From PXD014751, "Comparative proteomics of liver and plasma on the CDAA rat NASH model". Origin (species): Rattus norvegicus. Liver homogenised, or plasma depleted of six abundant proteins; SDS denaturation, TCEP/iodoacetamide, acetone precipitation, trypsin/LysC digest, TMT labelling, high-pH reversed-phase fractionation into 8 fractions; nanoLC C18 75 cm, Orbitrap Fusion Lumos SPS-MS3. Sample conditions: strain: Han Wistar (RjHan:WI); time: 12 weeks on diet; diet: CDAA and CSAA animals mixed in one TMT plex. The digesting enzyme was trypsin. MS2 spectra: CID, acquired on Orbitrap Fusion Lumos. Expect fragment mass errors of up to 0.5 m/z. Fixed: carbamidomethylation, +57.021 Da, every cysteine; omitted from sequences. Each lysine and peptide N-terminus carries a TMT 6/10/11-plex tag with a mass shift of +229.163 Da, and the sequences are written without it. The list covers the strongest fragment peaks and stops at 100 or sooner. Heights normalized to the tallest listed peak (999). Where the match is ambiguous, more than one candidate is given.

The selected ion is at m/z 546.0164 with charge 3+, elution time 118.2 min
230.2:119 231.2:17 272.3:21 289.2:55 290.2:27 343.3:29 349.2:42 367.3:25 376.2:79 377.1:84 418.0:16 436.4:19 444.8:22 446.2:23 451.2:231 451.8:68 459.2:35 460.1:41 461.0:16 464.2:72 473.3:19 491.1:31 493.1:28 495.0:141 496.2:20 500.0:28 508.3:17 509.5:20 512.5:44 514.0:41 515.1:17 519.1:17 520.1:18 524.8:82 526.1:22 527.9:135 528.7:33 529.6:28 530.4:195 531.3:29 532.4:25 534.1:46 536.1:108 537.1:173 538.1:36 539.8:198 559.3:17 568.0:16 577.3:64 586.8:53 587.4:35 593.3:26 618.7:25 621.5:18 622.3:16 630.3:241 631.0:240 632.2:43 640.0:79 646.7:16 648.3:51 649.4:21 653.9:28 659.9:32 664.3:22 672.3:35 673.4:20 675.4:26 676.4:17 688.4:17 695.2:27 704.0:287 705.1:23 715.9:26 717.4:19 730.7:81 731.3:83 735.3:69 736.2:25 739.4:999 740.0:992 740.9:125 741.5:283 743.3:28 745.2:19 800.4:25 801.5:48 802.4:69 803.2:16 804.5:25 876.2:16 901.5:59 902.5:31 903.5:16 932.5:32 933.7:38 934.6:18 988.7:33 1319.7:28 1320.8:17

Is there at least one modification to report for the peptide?
No modifications to list.

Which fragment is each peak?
[(376.2, "y1+"), (804.5, "y3+"), (901.5, "y4+"), (451.2, "y4++"), (988.7, "y5+"), (495.0, "y5++"), (530.4, "y6++"), (377.1, "b1+"), (464.2, "b2+"), (577.3, "b3+"), (648.3, "b4+"), (735.3, "b5+"), (631.0, "b8++"), (446.2, "b2-H2O+"), (349.2, "a1+"), (630.3, "y8++ or b4-H2O+"), (649.4, "b4+ M+1"), (736.2, "b5+ M+1"), (902.5, "y4+ M+1")]

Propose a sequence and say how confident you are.
FSIASPAKK
Conf.: 99%

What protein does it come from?
Endoribonuclease LACTB2 (Lactb2, Q561R9), residues 275 to 283.

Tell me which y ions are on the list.
y1, y3, y4, y5 and y6.